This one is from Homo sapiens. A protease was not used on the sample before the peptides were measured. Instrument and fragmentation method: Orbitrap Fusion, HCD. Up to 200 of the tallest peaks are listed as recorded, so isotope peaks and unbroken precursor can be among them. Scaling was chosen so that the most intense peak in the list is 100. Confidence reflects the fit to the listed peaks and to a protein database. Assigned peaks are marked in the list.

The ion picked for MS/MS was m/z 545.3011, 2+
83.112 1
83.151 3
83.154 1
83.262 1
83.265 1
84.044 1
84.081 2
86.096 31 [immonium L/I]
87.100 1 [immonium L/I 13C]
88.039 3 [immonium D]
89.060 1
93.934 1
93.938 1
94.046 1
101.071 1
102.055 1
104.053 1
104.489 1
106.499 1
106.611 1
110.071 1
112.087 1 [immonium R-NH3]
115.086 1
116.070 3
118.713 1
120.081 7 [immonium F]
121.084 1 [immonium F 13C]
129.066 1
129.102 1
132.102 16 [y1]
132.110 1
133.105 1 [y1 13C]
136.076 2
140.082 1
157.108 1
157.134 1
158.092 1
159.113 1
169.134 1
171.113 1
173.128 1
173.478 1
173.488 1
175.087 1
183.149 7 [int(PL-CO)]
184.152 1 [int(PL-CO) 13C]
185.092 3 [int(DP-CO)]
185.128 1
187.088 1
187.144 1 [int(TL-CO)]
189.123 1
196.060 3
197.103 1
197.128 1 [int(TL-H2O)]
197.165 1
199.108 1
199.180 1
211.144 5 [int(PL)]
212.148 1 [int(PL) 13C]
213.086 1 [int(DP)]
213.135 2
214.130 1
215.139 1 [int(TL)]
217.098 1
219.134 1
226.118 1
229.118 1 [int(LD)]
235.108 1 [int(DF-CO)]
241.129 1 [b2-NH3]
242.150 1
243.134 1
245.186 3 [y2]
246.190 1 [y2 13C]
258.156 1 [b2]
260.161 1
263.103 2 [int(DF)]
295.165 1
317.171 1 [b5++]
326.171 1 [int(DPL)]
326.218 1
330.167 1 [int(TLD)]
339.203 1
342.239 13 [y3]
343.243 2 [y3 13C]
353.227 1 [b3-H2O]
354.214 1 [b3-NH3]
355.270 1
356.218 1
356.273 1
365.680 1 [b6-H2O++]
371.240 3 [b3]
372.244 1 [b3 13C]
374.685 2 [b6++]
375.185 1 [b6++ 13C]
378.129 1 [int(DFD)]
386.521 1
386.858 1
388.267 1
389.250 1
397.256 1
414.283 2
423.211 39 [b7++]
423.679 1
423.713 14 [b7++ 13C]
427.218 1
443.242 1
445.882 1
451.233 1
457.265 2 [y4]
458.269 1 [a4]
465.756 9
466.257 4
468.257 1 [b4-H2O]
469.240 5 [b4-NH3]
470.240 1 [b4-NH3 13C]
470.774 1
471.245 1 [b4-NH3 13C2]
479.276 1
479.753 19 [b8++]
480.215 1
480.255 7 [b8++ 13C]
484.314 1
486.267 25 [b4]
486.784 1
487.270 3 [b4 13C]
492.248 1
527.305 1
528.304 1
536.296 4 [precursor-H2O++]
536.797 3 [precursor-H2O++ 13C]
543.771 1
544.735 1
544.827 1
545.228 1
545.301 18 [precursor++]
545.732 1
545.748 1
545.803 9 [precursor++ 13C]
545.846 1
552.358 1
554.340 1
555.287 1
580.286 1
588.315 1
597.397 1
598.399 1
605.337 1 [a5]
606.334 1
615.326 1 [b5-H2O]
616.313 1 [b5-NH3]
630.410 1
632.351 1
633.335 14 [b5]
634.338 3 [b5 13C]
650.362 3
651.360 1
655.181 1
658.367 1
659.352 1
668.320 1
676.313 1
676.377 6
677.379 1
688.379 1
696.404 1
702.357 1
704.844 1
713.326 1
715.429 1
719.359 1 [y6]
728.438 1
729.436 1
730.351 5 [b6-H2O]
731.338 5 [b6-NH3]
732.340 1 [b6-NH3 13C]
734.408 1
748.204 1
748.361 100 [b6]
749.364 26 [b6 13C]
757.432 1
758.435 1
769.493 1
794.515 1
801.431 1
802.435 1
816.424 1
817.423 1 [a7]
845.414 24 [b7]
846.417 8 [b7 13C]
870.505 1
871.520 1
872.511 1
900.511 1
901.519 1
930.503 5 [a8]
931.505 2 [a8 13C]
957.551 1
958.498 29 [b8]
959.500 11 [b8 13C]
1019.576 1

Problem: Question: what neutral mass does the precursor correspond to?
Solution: 1088.588 Da, where the mass equals 2 times (m/z − 1.00728).

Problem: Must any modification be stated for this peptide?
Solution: No modifications to list.

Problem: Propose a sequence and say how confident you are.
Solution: RTLDFDPLL
Conf.: secure, 99%

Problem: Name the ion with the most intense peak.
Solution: What appears at m/z 748.361 is b6, namely the first 6 residues (RTLDFD), charge 1+.

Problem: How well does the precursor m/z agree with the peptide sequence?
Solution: Error +1.0 ppm vs. calculated m/z 545.3006.

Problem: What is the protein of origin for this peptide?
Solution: Akirin-2 (AKIRIN2, Q53H80), residues 9 to 17.

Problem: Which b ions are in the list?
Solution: b2, b3, b4, b5, b6, b7 and b8.